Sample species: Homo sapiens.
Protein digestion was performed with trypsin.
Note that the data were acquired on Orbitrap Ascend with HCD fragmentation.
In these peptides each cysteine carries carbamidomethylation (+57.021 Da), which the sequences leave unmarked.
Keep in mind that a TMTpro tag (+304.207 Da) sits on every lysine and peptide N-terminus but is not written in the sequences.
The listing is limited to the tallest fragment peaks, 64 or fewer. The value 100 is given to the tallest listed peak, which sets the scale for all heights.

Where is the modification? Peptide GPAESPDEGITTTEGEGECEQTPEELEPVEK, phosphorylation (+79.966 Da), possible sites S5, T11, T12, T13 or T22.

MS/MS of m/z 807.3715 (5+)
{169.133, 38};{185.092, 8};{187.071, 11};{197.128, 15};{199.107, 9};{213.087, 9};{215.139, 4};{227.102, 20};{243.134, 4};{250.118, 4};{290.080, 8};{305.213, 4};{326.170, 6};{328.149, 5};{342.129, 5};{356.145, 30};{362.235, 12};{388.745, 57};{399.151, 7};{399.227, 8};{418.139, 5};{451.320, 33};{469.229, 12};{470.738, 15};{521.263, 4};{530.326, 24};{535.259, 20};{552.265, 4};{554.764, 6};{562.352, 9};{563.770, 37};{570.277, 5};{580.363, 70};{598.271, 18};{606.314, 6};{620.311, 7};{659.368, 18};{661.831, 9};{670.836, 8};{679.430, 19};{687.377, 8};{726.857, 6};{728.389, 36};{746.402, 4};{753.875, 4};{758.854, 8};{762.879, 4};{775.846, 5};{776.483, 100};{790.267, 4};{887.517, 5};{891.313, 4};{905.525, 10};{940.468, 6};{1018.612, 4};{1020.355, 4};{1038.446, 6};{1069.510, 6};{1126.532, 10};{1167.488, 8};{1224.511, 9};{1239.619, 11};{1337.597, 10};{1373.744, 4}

Evidence: b8 at 1167.488, b9 at 1224.511 and b10 at 1337.597. Fits S5. Does not fit T11. A fit to b8 at 1167.488, b9 at 1224.511 and b10 at 1337.597 is obtained with S5 and not with T12. The assignment to S5 agrees with b8 at 1167.488, b9 at 1224.511 and b10 at 1337.597, while the assignment to T13 does not. The peptide is GPAES[Phospho]PDEGITTTEGEGECEQTPEELEPVEK, with the modification on S5.

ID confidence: confident
What each peak is: int PV-CO at 169.133; int PD-CO at 185.092; int EG at 187.071; int PV at 197.128; int TP at 199.107; int PD at 213.087; int IT at 215.139; int PE at 227.102; int EL at 243.134; int EC at 290.080; intact tag at 305.213; int EPV at 326.170; int TPE at 328.149; int PDE at 342.129; int PEE at 356.145; b1 at 362.235; y4^2 at 388.745; int PDEG at 399.151; int CEQ at 418.139; y1 at 451.320; int PEEL at 469.229; b3 at 530.326; y2-H2O at 562.352; y2 at 580.363; int PEELE at 598.271; b4 at 659.368; y3 at 679.430; y9^2 at 687.377; b5-H3PO4 at 728.389; y4 at 776.483; y5-H2O at 887.517; y5 at 905.525; b7-H3PO4 at 940.468; y6 at 1018.612; b7 at 1038.446; b8-H3PO4 at 1069.510; b9-H3PO4 at 1126.532; b8 at 1167.488; b9 at 1224.511; b10-H3PO4 at 1239.619; b10 at 1337.597; y9 at 1373.744